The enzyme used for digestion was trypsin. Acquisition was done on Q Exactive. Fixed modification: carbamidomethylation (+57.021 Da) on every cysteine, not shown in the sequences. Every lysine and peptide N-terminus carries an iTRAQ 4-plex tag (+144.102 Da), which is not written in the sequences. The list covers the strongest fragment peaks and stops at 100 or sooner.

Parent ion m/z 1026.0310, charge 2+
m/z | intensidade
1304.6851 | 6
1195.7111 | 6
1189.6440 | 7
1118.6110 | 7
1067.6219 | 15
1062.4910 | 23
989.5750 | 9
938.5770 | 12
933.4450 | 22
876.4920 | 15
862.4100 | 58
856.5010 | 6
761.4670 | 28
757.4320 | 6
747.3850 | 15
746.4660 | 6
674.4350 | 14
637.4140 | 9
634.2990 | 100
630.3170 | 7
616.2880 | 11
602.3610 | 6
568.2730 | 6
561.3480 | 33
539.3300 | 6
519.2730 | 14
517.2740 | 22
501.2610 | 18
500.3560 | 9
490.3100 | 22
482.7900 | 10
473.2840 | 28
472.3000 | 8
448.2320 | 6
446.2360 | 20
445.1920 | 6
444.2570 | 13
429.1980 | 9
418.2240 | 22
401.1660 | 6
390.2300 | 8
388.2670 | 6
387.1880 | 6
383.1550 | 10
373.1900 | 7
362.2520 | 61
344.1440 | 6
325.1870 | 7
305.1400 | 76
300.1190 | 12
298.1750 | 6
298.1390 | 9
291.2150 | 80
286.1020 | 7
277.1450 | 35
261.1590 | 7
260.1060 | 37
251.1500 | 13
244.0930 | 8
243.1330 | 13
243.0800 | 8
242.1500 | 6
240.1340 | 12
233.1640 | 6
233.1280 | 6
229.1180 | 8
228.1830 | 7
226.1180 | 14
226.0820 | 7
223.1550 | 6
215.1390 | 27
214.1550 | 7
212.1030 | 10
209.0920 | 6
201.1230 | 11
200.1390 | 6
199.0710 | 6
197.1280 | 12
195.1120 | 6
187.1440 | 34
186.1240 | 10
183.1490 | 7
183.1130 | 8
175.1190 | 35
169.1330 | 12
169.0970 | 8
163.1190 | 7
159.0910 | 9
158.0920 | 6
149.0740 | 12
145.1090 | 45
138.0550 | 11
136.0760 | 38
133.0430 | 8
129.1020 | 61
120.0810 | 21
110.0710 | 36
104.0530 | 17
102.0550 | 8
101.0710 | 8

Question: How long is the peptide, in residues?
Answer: Residues: 16.

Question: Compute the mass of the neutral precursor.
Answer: 2050.047 Da [(m/z − 1.00728) × 2].

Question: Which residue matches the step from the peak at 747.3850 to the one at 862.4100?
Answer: The peaks are 115.0250 apart, matching aspartate (D) with residue mass 115.0269.

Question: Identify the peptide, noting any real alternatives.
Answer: CLTDLDAEIDSLAQAK [0.99]

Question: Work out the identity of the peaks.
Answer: 101.0710 = Q immonium | 102.0550 = E immonium | 133.0430 = C(cam) immonium | 145.1090 = whole tag | 183.1130 = internal SL-H2O | 187.1440 = internal LT-CO | 197.1280 = internal LT-H2O | 201.1230 = internal SL | 215.1390 = internal LT | 229.1180 = internal DL | 243.1330 = internal EI | 277.1450 = a(1) | 291.2150 = y(1) | 305.1400 = b(1) | 344.1440 = internal DLD | 362.2520 = y(2) | 387.1880 = internal DSLA | 390.2300 = a(2) | 418.2240 = b(2) | 429.1980 = internal LDAE | 445.1920 = internal TDLD | 472.3000 = y(3)-H2O | 473.2840 = y(3)-NH3 | 490.3100 = y(3) | 501.2610 = b(3)-H2O | 519.2730 = b(3) | 561.3480 = y(4) | 616.2880 = b(4)-H2O | 634.2990 = b(4) | 674.4350 = y(5) | 747.3850 = b(5) | 761.4670 = y(6) | 862.4100 = b(6) | 876.4920 = y(7) | 933.4450 = b(7) | 989.5750 = y(8) | 1062.4910 = b(8) | 1118.6110 = y(9) | 1189.6440 = y(10) | 1304.6851 = y(11)

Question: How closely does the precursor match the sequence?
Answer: The m/z calculates to 1026.0321, so the error is -1.1 ppm.

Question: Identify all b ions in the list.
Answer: b1, b2, b3, b4, b5, b6, b7 and b8.

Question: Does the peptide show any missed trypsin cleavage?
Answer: The peptide contains none.

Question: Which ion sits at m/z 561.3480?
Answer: The signal at m/z 561.3480 is annotated y(4): the last 4 residues (AQAK), charge 1+.